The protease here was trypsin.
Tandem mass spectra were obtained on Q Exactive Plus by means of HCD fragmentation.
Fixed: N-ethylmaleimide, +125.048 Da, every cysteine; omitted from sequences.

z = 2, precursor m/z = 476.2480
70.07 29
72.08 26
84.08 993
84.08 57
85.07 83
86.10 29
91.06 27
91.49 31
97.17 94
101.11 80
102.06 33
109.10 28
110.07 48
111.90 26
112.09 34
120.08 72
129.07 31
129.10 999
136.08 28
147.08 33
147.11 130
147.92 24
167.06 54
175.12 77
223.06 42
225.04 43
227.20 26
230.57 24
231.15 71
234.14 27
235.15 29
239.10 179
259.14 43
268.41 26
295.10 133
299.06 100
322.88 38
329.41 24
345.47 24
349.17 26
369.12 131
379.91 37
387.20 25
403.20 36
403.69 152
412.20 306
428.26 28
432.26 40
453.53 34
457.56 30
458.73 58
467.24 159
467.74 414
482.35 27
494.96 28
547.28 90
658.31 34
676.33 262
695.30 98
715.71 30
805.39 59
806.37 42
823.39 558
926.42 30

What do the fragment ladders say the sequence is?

The precursor at m/z 476.2480, charge 2+, has a neutral mass of 950.481 Da.

y ladder as read from the C-terminus, with water plus a proton (19.018) as the base:
y1 147.11: +128.09 = K
y3 432.26: +285.15 = possibly E + R, or V + W (order not shown)
y4 547.28: +115.02 = D
y5 676.33: +129.05 = E
y6 823.39: +147.06 = F
From the last y ion up to MH+: 128.10 = K

These steps get as far as KFED{285.15}K, leaving the gaps open.

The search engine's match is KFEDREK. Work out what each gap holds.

285.15 Da is RE, whose residues add up to 285.144.
Calculated mass 950.482 Da; observed 950.481 Da.

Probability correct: 98%
Peaks accounted for:
mz,ion
84.08,imm(K-NH3)
101.11,a1
102.06,imm(E)
112.09,imm(R-NH3)
120.08,imm(F)
129.10,y1-H2O
147.11,y1
259.14,b2-NH3
387.20,b3-H2O
403.20,b6++
403.69,y6-NH3++
412.20,y6++
432.26,y3
467.24,p-H2O++
467.74,p-NH3++
547.28,y4
658.31,y5-H2O
676.33,y5
805.39,b6
806.37,y6-NH3
823.39,y6